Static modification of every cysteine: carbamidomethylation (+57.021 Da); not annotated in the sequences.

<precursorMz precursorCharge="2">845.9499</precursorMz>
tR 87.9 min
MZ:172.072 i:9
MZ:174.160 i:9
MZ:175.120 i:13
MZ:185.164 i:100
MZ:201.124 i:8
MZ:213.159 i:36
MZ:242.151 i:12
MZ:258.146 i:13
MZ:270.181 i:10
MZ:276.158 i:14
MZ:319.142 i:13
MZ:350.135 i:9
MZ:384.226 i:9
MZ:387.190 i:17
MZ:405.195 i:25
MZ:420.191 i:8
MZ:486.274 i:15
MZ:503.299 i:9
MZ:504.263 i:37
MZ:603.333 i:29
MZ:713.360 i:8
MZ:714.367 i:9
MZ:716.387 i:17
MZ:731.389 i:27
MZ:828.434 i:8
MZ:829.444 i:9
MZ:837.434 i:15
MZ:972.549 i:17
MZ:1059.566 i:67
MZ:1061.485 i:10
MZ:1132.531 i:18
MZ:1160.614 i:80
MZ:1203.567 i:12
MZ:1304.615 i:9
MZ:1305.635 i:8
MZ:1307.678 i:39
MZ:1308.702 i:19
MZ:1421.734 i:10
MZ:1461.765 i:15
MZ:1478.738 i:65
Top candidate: VIGNFTSQLQVVEEK [0.99]
Formula: C75H123N19O25 | Monoisotopic mass: 1689.8938 Da | Precursor error: -5.0 ppm | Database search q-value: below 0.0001
Annotated peaks: 172.072 -> int(GN), 185.164 -> a2, 213.159 -> b2, 242.151 -> int(QL), 258.146 -> y2-H2O, 270.181 -> b3, 276.158 -> y2, 319.142 -> int(GNF), 384.226 -> b4, 387.190 -> y3-H2O, 405.195 -> y3, 504.263 -> y4, 603.333 -> y5, 714.367 -> y6-NH3, 731.389 -> y6, 837.434 -> parent-NH3^2, 972.549 -> y8, 1059.566 -> y9, 1160.614 -> y10, 1307.678 -> y11, 1421.734 -> y12, 1478.738 -> y13

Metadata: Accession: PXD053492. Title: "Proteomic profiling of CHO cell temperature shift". Sampled organism(s): Cricetulus griseus. The sample: strain: CHO-K1 (monoclonal antibody producing); material: cells; medium: SFM-II; treatment: 37 °C (no shift). Digestion enzyme: trypsin. The instrument was Orbitrap Eclipse, and the fragmentation method was HCD.